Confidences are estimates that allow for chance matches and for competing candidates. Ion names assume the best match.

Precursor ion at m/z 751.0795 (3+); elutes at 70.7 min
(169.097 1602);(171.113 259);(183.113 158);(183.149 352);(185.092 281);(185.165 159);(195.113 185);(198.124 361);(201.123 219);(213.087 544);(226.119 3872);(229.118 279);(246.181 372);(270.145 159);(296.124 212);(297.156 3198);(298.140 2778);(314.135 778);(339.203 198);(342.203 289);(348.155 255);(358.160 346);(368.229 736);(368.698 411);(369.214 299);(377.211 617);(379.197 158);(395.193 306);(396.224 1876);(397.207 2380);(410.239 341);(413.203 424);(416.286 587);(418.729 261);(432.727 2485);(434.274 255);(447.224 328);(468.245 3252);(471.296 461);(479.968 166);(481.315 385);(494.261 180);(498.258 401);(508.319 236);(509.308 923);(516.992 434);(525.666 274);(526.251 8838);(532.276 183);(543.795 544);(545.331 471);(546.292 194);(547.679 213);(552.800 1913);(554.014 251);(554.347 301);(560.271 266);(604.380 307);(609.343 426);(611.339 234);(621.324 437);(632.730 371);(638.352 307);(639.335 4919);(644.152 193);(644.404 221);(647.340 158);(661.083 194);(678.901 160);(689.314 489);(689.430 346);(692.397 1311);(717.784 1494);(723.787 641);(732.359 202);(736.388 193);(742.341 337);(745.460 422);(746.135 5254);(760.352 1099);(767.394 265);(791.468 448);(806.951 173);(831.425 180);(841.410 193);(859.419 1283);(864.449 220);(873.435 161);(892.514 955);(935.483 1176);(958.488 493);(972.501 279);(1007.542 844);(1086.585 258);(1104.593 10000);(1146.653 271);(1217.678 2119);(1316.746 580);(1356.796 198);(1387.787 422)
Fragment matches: {"y2 +VK": 246.181, "y4 +AV": 416.286, "y5 +E": 545.331, "y6 +F": 692.397, "y7 +V": 791.468, "y8 +T": 892.514, "y9 +D": 1007.542, "y10 +P": 1104.593, "y10 2+": 552.800, "y11 +L": 1217.678, "y11 2+": 609.343, "y12 +V": 1316.746, "y13 +A": 1387.787, "y15 2+ +PQ": 806.951, "b2 +(+26)-AA": 169.097, "b3 +E": 298.140, "b4 +V": 397.207, "b5 +E": 526.251, "b6 +I": 639.335, "b7 +P": 736.388, "b8 +Q": 864.449, "b9 +A": 935.483, "y10-H2O": 1086.585, "y10-H2O 2+": 543.795, "b4-H2O": 379.197, "b6-H2O": 621.324, "a3": 270.145, "a4": 369.214, "a5": 498.258, "a6": 611.339, "internal AV": 171.113, "internal TV-H2O": 183.113, "internal PD-CO": 185.092, "internal PQ-CO": 198.124, "internal TV": 201.123, "internal PD": 213.087, "internal PQ": 226.119, "internal EV": 229.118, "internal PDT-H2O": 296.124, "internal PQA": 297.156, "internal PDT": 314.135, "internal IPQ": 339.203, "internal VEI": 342.203, "internal FEA": 348.155, "internal EVE": 358.160, "internal PQAV": 396.224, "internal IPQA": 410.239, "internal PDTV": 413.203, "internal VFEA": 447.224, "internal EIPQ": 468.245, "internal PQAVL": 509.308, "internal PDTVF": 560.271, "internal PDTVFE": 689.314}
Candidates:
* (+26)-AAEVEIPQAVLPDTVFEAVVK [90%]
PTMs: an acetaldehyde adduct on the N-terminus
Calculated monoisotopic mass: 2250.2148 Da
Precursor mass error: +0.9 ppm
Share of listed intensity explained: 73%
Organism: Synechocystis sp.
Precursor neutral mass: 2250.217 Da
Residues the ladder does not order: A1-A2, A18-V19, V20-K21

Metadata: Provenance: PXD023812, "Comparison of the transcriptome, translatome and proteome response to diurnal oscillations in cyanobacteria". Sample organism: Synechocystis sp. PCC 6803 substr. GT-I. The sample: strain: PCC 6803 substrain GT-I; material: cells; medium: BG-11; setting: turbidostat photobioreactor, artificial day-night light regime, 7% CO2. The proteins were cleaved with trypsin. The instrument was Q Exactive HF, and the fragmentation method was HCD.